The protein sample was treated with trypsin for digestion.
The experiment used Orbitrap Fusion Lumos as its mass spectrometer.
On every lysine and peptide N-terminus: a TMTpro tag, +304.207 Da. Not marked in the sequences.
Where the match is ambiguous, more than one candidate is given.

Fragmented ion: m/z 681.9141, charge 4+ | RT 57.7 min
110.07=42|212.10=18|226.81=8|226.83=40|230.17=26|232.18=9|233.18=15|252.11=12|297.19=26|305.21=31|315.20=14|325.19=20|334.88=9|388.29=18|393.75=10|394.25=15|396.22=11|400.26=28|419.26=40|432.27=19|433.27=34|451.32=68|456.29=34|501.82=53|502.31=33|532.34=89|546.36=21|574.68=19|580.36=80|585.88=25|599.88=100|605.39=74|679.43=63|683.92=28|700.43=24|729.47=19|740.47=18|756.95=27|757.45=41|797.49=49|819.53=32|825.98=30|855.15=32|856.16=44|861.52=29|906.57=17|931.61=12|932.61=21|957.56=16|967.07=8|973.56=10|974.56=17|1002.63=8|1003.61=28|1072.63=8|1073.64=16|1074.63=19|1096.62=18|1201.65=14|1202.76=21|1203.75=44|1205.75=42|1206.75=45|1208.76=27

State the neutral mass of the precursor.
2723.627 Da, obtained as 4 × (m/z − 1.00728).

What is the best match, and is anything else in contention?
1. HQKPVPALNQPGGIVEK: 99%

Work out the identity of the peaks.
imm H = 110.07; internal-PGG = 212.10; intact tag = 305.21; internal-PGGI = 325.19; b3^3+ = 334.88; internal-PALN = 396.22; b5^3+ = 400.26; y1 = 451.32; b7^3+ = 456.29; b3^2+ = 501.82; y7^2+ = 502.31; b10^3+ = 574.68; y2 = 580.36; b5^2+ = 599.88; y3 = 679.43; b7^2+ = 683.92; b8^2+ = 740.47; b9^2+ = 797.49; b10^2+ = 861.52; b13^2+ = 967.07; b3 = 1002.63; y7 = 1003.61